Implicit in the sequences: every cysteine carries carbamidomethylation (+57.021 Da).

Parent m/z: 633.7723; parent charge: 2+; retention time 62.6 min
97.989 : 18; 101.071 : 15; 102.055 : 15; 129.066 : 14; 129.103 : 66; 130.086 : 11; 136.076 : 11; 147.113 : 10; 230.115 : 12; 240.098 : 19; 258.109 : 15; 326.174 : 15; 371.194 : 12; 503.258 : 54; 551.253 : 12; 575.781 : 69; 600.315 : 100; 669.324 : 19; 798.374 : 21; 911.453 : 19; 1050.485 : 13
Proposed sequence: QEIES[Phospho]PPGSSR
Certainty: 99%
Cleavages seen: 4 of 10 | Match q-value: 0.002 | Organism: Caenorhabditis elegans
Peak labels: a1 101.071, imm. E 102.055, a2 230.115, b2-H2O 240.098, b2 258.109, b3 371.194, y5 503.258, y6 600.315, y7-H3PO4 669.324, y8-H3PO4 798.374, y9-H3PO4 911.453

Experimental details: Sample: Caenorhabditis elegans. The sample: material: whole animals, neuronal proteins labelled by TurboID; genotype: pan-neuronal pkc-1(A160E) gain of function; pan-neuronal TurboID; time: young adult; extract: streptavidin-enriched proteins, phosphopeptides. Protein cleavage by trypsin. For these measurements the instrument was Q Exactive HF and fragmentation was done by HCD.